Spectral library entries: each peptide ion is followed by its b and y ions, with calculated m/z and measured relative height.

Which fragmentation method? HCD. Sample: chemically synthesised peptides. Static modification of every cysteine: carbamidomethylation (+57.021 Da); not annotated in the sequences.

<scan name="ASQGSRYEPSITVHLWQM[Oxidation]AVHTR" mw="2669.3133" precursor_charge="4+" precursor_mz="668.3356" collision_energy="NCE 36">
<peak_mz>159.076 175.119 207.116 276.167 413.226 512.294 579.298 583.331 587.290 647.827 688.844 730.366 747.885 757.373 776.395 804.427 813.915 838.089 847.943 858.425 879.396 896.470 1044.502 1044.504 1063.480 1157.588 1294.647</peak_mz>
<abundance>446 601 147 238 1000 509 210 643 175 589 103 292 217 201 109 116 128 109 93 409 562 249 841 841 214 277 172</abundance>
<ion>"b2" "y1" "y3(2+)" "y2" "y3" "y4" "y9(2+)" "y5" "b6" "y10(2+)" "b13(2+)" "y6" "y12(2+)" "b14(2+)" "y19(3+)" "y13(2+)" "b15(2+)" "y21(3+)" "y14(2+)" "y7" "b8" "y15(2+)" "b18(2+)" "y8" "b10" "y9" "y10"</ion>
</scan>

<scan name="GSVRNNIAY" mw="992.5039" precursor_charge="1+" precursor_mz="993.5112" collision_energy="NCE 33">
<peak_mz>400.230 514.273 628.316 741.400 750.389 812.437</peak_mz>
<abundance>961 350 511 303 300 1000</abundance>
<ion>"b4" "b5" "b6" "b7" "y6" "b8"</ion>
</scan>

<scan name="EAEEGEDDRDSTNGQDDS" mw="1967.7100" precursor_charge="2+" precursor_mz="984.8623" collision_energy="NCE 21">
<peak_mz>201.087 330.130 336.104 459.172 464.162 516.194 516.199 521.184 635.227 645.236 736.274 755.780 760.263 817.314 820.301 823.306 874.828 884.822 920.341 932.341 938.333 1031.391 1094.434 1146.418 1209.461 1233.450 1324.488 1334.498 1448.541 1453.531 1505.562 1510.552</peak_mz>
<abundance>66 119 139 165 117 73 73 403 309 128 139 61 97 539 154 143 533 423 88 1000 74 109 76 186 120 166 217 268 384 84 100 244</abundance>
<ion>"b2" "b3" "y3" "b4" "y4" "b5" "b9(2+)" "y5" "y6" "b6" "y7" "y14(2+)" "b7" "b15(2+)" "y15(2+)" "y8" "b16(2+)" "y16(2+)" "y17(2+)" "b17(2+)" "y9" "b9" "y10" "b10" "y11" "b11" "y12" "b12" "b13" "y13" "b14" "y14"</ion>
</scan>

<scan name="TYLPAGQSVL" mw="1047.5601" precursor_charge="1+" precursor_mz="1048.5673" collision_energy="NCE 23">
<peak_mz>265.118 378.202 446.261 475.255 503.282 546.292 603.314 671.372 731.372 784.456 818.404 917.473</peak_mz>
<abundance>9 19 13 13 22 69 29 1000 162 225 118 264</abundance>
<ion>"b2" "b3" "y4" "b4" "y5" "b5" "b6" "y7" "b7" "y8" "b8" "b9"</ion>
</scan>

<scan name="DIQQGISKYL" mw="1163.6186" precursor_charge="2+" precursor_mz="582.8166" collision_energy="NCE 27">
<peak_mz>132.102 229.118 295.165 357.177 404.732 423.260 435.738 468.761 485.235 510.292 517.269 525.303 542.257 623.376 655.341 680.398 742.373 808.456 870.468 936.515 1033.531</peak_mz>
<abundance>470 828 924 744 23 387 282 588 269 924 82 42 521 169 654 1000 316 493 298 378 370</abundance>
<ion>"y1" "b2" "y2" "b3" "y7(2+)" "y3" "b8(2+)" "y8(2+)" "b4" "y4" "b9(2+)" "y9(2+)" "b5" "y5" "b6" "y6" "b7" "y7" "b8" "y8" "b9"</ion>
</scan>

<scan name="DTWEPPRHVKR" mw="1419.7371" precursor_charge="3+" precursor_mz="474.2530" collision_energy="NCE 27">
<peak_mz>175.119 217.082 396.751 402.282 403.161 445.278 509.799 532.204 539.341 602.839 653.362</peak_mz>
<abundance>53 94 20 10 21 855 379 11 14 1000 16</abundance>
<ion>"y1" "b2" "y6(2+)" "y3" "b3" "y7(2+)" "y8(2+)" "b4" "y4" "y9(2+)" "y10(2+)"</ion>
</scan>

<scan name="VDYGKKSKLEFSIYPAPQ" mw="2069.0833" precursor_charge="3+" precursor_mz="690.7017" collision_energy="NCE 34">
<peak_mz>147.076 215.103 244.129 315.166 378.166 412.219 435.187 510.298 563.282 574.819 648.353 688.366 691.377 691.869 748.411 778.409 818.459 829.943 878.469 906.504 913.988 1019.588 1148.631 1295.699 1382.731 1495.816 1658.879</peak_mz>
<abundance>215 35 1000 14 9 14 9 3 7 5 11 2 14 30 42 7 9 36 7 4 13 5 6 6 5 7 5</abundance>
<ion>"y1" "b2" "y2" "y3" "b3" "y4" "b4" "b9(2+)" "b5" "b10(2+)" "b11(2+)" "y6" "b6" "b12(2+)" "b13(2+)" "b7" "y14(2+)" "b14(2+)" "b15(2+)" "b8" "b16(2+)" "b9" "b10" "b11" "b12" "b13" "b14"</ion>
</scan>

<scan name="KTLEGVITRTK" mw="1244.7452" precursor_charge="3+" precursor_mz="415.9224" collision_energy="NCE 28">
<peak_mz>147.113 230.150 248.160 253.158 265.153 309.700 343.234 359.235 371.229 387.745 404.262 452.267 472.277 499.803 505.309 508.809 529.298 550.327 559.332 618.393 628.366 717.462 741.451 774.483 903.526</peak_mz>
<abundance>40 20 22 42 8 282 23 24 42 55 100 114 74 14 1000 149 327 51 324 871 344 54 10 240 217</abundance>
<ion>"y1" "b2" "y2" "y4(2+)" "b5(2+)" "y5(2+)" "b3" "y6(2+)" "b7(2+)" "y7(2+)" "y3" "y8(2+)" "b4" "b9(2+)" "y4" "y9(2+)" "b5" "b10(2+)" "y10(2+)" "y5" "b6" "y6" "b7" "y7" "y8"</ion>
</scan>

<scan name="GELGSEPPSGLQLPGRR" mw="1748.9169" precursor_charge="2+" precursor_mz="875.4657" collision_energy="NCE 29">
<peak_mz>175.119 187.071 485.294 589.344 653.865 697.381 725.892 782.434 1080.627 1177.680 1575.812</peak_mz>
<abundance>124 22 44 1000 38 45 32 343 27 63 53</abundance>
<ion>"y1" "b2" "y4" "y11(2+)" "y12(2+)" "y13(2+)" "y14(2+)" "y15(2+)" "y10" "y11" "b16"</ion>
</scan>

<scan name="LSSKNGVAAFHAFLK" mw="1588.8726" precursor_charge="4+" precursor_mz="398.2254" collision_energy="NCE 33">
<peak_mz>147.113 201.123 260.197 308.184 381.719 407.265 417.237 434.915 452.756 463.926 478.302 492.937 502.290 530.801 587.315 587.822 615.361 651.870 762.430 833.467 904.504 1060.594</peak_mz>
<abundance>1000 277 353 613 478 458 273 265 529 126 812 244 68 101 123 88 740 96 554 372 797 59</abundance>
<ion>"y1" "b2" "y2" "y5(2+)" "y6(2+)" "y3" "y7(2+)" "y12(3+)" "y8(2+)" "y13(3+)" "y4" "y14(3+)" "y9(2+)" "y10(2+)" "b6" "y11(2+)" "y5" "y12(2+)" "y6" "y7" "y8" "y10"</ion>
</scan>